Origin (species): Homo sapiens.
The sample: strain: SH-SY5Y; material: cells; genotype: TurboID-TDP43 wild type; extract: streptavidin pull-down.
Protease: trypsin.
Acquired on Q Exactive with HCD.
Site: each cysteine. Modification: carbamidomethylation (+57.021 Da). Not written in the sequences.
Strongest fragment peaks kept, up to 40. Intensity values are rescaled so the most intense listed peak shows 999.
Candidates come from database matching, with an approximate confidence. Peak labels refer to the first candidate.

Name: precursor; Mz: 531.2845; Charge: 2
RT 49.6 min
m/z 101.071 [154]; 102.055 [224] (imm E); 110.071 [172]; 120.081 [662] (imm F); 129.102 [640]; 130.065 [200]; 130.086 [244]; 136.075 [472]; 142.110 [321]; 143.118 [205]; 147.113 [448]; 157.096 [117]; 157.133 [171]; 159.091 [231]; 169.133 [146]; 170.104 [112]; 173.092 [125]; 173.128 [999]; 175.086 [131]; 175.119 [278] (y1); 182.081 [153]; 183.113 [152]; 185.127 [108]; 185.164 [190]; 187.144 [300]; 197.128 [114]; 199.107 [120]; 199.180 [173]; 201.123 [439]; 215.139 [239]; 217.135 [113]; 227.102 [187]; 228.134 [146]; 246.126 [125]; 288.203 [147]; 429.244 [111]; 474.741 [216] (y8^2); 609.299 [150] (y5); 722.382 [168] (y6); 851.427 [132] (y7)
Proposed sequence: LPELFETGR
Confidence: 99%
Elemental formula: C48H76N12O15
Theoretical neutral mass: 1060.5553 Da
Share of listed intensity explained: 19%
Bonds covered: 5 of 8
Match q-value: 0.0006
Protein match: Immunoglobulin-binding protein 1 (IGBP1, P78318)
Position in protein: 12-20
Taxon: Homo sapiens
Order taken from the database: F5-G8